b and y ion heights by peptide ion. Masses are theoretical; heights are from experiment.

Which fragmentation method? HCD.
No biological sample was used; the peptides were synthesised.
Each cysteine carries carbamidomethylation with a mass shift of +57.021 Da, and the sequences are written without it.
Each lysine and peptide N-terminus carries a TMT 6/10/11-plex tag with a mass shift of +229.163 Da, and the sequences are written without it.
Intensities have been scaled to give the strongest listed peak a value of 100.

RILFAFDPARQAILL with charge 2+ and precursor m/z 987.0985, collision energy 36
pic 245.186 intensité 2 = y_2+
pic 386.271 intensité 9 = b_1+
pic 499.355 intensité 1 = b_2+
pic 546.824 intensité 10 = b_7++
pic 612.439 intensité 2 = b_3+
pic 708.919 intensité 5 = b_10++
pic 759.508 intensité 2 = b_4+
pic 772.949 intensité 1 = b_11++
pic 794.466 intensité 2 = y_14++
pic 808.467 intensité 3 = b_12++
pic 830.545 intensité 1 = b_5+
pic 865.009 intensité 2 = b_13++
pic 881.557 intensité 100 = y_8+
pic 921.551 intensité 1 = b_14++
pic 977.613 intensité 3 = b_6+
pic 996.584 intensité 1 = y_9+
pic 1092.640 intensité 67 = b_7+
pic 1214.689 intensité 1 = y_11+
pic 1361.758 intensité 1 = y_12+
pic 1474.842 intensité 1 = y_13+
pic 1587.926 intensité 3 = y_14+

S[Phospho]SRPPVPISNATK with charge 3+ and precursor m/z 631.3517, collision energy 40
pic 320.654 intensité 13 = b_3++
pic 369.181 intensité 14 = b_4++
pic 376.276 intensité 100 = y_1+
pic 397.169 intensité 13 = b_1+
pic 417.707 intensité 6 = b_5++
pic 467.241 intensité 18 = b_6++
pic 477.323 intensité 71 = y_2+
pic 480.290 intensité 14 = y_7++
pic 515.768 intensité 12 = b_7++
pic 548.361 intensité 46 = y_3+
pic 572.310 intensité 4 = b_8++
pic 626.877 intensité 34 = y_10++
pic 640.302 intensité 12 = b_3+
pic 662.403 intensité 32 = y_4+
pic 672.847 intensité 5 = b_10++
pic 704.927 intensité 5 = y_11++
pic 748.443 intensité 15 = y_12++
pic 749.435 intensité 94 = y_5+
pic 862.520 intensité 20 = y_6+
pic 959.572 intensité 68 = y_7+
pic 1058.641 intensité 5 = y_8+
pic 1252.746 intensité 10 = y_10+

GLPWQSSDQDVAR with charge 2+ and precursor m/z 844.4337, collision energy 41
pic 175.119 intensité 46 = y_1+
pic 246.156 intensité 10 = y_2+
pic 287.192 intensité 100 = b_1+
pic 345.224 intensité 52 = y_3+
pic 400.276 intensité 55 = b_2+
pic 460.251 intensité 6 = y_4+
pic 497.328 intensité 5 = b_3+
pic 588.310 intensité 35 = y_5+
pic 683.408 intensité 10 = b_4+
pic 703.337 intensité 3 = y_6+
pic 790.369 intensité 3 = y_7+
pic 811.466 intensité 7 = b_5+
pic 877.401 intensité 8 = y_8+
pic 898.498 intensité 2 = b_6+
pic 985.530 intensité 1 = b_7+
pic 1005.460 intensité 4 = y_9+
pic 1100.557 intensité 3 = b_8+
pic 1191.539 intensité 3 = y_10+
pic 1288.592 intensité 10 = y_11+
pic 1343.643 intensité 2 = b_10+